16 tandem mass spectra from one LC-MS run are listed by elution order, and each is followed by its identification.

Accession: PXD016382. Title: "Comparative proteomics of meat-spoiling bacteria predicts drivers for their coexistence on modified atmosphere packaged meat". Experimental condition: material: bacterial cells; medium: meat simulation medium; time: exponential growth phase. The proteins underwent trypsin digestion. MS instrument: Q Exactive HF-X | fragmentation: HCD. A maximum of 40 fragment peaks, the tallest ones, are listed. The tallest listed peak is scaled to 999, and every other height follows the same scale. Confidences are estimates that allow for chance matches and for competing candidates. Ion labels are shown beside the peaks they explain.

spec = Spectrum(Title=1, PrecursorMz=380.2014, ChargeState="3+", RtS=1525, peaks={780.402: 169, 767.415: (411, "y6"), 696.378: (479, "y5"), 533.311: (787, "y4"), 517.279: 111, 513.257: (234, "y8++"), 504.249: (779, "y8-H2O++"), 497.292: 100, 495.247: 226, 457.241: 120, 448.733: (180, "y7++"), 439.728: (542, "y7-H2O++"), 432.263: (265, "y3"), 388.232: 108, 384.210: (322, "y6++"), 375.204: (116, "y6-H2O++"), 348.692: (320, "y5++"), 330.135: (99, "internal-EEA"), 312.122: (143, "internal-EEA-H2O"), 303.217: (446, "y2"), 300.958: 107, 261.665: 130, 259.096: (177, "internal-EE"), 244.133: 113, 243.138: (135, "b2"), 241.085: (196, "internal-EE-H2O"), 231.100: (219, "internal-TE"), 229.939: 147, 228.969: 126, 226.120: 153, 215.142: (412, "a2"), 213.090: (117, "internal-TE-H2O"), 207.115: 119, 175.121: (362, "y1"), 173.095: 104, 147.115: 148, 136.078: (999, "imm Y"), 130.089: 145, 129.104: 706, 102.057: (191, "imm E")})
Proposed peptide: IEEAYTEKR (confidence 0.99)

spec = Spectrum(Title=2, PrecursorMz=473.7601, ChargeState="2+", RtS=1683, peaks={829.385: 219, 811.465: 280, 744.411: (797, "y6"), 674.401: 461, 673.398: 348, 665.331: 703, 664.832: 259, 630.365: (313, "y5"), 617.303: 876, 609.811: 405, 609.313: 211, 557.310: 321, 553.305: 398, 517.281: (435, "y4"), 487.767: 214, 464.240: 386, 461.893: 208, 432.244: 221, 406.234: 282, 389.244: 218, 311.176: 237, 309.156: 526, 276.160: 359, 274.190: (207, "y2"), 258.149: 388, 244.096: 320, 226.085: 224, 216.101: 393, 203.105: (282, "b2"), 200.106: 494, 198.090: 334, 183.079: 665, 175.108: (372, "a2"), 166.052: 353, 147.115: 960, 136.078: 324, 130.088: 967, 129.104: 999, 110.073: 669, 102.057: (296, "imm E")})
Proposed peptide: TTNINEVR (confidence 0.90)

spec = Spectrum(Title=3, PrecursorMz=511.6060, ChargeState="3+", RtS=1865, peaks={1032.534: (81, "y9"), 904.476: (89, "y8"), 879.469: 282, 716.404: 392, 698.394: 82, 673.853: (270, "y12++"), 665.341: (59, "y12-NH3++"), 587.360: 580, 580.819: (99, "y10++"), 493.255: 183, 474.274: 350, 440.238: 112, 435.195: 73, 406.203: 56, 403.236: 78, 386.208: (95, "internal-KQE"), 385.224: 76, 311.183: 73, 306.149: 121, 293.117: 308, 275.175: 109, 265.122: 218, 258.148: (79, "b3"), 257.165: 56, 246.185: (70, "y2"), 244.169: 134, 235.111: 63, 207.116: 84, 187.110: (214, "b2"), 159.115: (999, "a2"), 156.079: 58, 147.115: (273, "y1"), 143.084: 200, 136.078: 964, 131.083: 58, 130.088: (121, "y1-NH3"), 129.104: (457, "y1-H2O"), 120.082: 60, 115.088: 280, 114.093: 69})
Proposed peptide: SVADKQEDTAEIVK (confidence 0.99)
Apparently also in the isolation window: AAYELAQQK/2 at m/z 511.28, with b2 143.084, y2 275.175, b3 306.149, y3 403.236, b4 435.195, y4 474.274, y5 587.360, y6 716.404, y7 879.469

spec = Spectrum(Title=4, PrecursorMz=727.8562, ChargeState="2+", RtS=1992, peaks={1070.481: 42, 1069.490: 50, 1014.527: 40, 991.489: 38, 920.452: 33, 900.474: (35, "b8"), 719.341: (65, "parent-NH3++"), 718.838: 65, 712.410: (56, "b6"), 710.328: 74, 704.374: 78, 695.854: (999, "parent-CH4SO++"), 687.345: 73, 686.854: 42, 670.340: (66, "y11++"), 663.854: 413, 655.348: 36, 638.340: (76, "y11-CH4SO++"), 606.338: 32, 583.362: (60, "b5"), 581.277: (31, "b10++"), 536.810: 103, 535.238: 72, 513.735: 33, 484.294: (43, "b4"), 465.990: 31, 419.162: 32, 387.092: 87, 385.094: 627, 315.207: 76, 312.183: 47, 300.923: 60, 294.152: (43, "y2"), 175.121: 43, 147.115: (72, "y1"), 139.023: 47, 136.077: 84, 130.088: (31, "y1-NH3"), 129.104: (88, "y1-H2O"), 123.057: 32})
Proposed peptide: DRVIVEGMNM[Oxidation]M[Oxidation]K (confidence 0.90)

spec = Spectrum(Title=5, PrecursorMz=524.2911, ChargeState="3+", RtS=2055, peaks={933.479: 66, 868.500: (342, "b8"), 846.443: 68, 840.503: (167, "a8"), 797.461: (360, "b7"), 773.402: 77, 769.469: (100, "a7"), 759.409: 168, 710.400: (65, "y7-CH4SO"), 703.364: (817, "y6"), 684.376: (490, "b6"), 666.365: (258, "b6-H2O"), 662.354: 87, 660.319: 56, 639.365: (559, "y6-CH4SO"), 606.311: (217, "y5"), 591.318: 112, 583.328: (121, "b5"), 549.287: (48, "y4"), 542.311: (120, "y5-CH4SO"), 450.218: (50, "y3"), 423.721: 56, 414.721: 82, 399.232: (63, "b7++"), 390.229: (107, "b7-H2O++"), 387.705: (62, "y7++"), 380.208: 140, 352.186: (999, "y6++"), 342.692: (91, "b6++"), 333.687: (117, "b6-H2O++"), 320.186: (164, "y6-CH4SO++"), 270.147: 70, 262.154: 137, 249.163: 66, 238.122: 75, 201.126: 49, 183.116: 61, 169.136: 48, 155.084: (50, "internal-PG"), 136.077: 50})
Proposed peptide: TRPVETLAPGVM[Oxidation]QR (confidence 0.99)

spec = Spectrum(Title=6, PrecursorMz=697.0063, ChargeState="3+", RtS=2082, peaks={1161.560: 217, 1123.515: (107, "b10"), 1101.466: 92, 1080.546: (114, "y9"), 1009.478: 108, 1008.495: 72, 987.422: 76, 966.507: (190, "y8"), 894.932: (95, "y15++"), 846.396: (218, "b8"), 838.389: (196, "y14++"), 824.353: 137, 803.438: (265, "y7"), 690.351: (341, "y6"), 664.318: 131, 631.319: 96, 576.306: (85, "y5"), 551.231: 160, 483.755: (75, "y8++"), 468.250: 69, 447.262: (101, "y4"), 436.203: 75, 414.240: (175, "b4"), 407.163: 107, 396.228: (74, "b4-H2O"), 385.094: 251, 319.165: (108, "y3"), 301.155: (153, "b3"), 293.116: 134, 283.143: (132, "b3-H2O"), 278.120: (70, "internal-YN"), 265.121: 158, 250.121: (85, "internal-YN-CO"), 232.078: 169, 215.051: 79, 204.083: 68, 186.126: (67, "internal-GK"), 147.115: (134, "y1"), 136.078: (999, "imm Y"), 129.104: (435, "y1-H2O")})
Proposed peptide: DGKITESDYNYINEKGDK (confidence 0.99)

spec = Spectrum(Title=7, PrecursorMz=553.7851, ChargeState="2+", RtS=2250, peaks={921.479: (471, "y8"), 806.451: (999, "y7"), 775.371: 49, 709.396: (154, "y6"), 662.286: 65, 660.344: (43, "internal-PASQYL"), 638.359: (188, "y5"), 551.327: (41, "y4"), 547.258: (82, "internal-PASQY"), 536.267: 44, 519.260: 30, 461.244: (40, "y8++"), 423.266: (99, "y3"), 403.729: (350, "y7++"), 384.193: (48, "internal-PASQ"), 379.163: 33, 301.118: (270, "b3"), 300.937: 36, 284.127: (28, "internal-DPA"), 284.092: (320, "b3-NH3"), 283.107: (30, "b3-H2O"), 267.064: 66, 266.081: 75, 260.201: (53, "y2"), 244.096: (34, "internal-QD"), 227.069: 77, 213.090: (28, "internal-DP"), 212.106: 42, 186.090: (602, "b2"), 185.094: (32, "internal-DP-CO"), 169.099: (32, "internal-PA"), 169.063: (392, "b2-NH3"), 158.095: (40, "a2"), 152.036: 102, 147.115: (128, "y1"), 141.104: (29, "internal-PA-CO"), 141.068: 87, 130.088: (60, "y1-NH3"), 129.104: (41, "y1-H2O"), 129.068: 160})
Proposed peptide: GQDPASQYLK (confidence 0.99)

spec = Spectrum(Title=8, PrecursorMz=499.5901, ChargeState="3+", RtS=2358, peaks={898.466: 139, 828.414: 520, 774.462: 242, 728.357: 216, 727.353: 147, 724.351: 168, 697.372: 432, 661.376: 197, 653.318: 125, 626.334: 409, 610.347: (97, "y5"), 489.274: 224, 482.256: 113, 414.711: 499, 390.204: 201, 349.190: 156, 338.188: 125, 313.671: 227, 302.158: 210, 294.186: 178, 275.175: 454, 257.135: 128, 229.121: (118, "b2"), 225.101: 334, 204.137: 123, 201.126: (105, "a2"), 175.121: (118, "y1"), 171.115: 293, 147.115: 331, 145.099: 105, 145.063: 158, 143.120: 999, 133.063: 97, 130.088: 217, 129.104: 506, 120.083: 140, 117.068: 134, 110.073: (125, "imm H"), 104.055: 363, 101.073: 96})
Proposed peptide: LDATEDEINHAIR (confidence 0.90)

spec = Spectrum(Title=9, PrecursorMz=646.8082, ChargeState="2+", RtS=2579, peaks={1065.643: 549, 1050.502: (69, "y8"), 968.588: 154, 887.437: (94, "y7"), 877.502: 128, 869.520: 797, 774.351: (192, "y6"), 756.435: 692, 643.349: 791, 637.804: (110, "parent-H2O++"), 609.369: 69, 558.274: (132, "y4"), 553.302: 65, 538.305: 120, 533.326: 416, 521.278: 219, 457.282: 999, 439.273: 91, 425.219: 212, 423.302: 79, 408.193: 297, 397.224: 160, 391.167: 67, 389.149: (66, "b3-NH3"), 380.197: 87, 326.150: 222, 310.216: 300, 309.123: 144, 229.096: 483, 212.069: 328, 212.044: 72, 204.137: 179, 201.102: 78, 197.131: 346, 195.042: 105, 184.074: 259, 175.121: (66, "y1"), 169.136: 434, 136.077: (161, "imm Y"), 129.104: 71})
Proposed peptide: QNYLTDYGYR (confidence 0.90)
Apparently also in the isolation window: NNPVLIGEPGVGK/2 at m/z 647.37, with y2 204.137, b2 229.096, b3 326.150, b4 425.219, y5 457.282, b5 538.305, y7 643.349, y8 756.435, y9 869.520, y10 968.588, y11 1065.643

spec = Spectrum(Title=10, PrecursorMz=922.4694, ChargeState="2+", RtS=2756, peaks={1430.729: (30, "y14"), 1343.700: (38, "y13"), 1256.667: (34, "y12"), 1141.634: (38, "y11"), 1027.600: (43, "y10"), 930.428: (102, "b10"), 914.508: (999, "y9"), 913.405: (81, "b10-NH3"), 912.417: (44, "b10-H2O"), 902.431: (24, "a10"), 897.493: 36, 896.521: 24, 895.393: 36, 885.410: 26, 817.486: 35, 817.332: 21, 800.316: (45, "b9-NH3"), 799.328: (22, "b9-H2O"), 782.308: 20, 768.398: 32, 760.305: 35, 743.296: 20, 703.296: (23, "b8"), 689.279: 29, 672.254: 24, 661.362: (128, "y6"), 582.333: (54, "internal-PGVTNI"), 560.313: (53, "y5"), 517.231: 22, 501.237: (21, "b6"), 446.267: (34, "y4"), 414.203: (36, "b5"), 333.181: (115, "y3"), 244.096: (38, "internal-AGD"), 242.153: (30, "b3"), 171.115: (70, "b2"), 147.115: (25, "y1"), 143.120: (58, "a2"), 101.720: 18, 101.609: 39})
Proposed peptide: GLAGDSSDNIPGVTNIGEK (confidence 0.99)

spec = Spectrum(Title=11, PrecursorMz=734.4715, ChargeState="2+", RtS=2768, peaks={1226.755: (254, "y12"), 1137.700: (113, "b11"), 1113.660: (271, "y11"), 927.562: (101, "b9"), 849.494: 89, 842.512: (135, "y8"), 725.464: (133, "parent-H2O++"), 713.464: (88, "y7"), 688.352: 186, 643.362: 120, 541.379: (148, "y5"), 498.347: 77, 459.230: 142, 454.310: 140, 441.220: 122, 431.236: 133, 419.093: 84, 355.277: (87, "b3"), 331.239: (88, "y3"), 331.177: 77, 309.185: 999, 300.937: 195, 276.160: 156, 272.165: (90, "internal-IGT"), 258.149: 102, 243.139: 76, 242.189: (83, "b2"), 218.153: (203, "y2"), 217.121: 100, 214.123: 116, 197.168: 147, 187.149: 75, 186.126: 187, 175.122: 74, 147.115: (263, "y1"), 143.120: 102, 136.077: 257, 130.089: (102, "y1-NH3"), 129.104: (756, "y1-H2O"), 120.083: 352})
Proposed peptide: KIIGTLETAPIIAK (confidence 0.99)

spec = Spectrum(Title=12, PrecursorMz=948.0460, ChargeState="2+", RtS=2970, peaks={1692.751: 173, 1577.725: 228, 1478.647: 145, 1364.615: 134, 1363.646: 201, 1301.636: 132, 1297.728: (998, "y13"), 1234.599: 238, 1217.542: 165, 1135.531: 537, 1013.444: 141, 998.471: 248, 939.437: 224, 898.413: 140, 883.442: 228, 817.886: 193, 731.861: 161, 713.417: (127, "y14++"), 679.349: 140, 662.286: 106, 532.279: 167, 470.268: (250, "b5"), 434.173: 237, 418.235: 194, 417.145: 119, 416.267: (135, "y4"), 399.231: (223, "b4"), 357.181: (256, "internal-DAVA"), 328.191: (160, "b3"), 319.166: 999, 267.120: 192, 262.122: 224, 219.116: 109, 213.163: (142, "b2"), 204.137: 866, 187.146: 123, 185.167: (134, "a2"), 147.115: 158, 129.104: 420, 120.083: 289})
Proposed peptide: VIDAAKPGISGIELDAVAR (confidence 0.90)

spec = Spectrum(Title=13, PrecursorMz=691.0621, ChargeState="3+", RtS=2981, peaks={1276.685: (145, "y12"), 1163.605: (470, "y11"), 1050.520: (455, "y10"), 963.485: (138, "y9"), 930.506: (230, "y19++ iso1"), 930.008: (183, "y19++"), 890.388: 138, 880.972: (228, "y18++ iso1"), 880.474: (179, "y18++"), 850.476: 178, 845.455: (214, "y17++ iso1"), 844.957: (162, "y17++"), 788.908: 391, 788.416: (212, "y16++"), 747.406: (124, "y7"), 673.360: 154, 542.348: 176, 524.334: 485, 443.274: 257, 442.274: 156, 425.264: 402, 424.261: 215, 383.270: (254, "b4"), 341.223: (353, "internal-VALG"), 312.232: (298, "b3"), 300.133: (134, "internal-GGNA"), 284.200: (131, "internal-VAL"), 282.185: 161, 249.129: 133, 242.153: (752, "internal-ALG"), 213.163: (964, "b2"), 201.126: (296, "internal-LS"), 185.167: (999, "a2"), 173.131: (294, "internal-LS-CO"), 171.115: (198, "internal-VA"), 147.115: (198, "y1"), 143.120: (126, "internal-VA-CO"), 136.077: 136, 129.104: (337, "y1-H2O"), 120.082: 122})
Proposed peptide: IVVALGGNAILSTDASDKAQK (confidence 0.99)

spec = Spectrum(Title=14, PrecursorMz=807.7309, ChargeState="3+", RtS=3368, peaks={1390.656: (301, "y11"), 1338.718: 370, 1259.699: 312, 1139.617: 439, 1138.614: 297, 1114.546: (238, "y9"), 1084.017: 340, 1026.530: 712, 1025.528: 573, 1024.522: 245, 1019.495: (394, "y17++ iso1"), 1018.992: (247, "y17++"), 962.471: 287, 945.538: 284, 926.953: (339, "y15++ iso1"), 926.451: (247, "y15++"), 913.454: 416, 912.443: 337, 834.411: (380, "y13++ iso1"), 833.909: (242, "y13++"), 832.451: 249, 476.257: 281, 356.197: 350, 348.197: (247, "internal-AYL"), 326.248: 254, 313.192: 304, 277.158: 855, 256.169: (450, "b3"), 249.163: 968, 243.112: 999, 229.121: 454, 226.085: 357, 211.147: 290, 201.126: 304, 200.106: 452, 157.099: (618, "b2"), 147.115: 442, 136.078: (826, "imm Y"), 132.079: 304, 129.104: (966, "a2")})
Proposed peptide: GVVENANAYLFESNHDLEMLR (confidence 0.90)

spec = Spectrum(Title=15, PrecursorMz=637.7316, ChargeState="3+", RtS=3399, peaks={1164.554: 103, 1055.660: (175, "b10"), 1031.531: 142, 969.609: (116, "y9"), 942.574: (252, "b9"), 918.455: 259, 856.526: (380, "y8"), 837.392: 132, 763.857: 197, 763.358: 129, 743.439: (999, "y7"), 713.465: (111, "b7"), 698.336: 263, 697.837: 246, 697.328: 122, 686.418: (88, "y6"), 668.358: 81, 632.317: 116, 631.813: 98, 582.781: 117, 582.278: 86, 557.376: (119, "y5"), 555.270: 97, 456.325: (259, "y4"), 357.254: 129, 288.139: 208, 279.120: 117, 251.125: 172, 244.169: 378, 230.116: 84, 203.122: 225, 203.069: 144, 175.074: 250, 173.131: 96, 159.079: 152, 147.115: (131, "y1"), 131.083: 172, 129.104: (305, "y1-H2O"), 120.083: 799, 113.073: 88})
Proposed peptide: VKIVSSVTQLIGETPIVK (confidence 0.90)

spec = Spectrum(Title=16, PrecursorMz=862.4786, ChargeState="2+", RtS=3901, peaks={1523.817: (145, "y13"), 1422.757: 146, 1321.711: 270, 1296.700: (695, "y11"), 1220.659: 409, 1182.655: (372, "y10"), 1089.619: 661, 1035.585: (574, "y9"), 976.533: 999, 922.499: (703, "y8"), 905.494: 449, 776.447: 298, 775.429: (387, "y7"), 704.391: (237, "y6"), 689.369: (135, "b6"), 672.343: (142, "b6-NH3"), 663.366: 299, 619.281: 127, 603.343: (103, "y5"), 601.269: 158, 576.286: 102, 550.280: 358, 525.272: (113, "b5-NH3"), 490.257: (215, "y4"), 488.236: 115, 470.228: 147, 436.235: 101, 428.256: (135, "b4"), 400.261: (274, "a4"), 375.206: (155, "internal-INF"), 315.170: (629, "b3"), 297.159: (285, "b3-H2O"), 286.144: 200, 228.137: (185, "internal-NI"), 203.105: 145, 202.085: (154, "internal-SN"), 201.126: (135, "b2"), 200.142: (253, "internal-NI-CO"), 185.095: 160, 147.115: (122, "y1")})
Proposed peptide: ISNINFLFATIDEVK (confidence 0.99)
Apparently also in the isolation window: TTTTTMIAEILNFNR/2 at m/z 863.45, with b2 203.105, y3 436.235, y4 550.280, y5 663.366, y6 776.447, y7 905.494, y8 976.533, y9 1089.619, y10 1220.659, y11 1321.711, y12 1422.757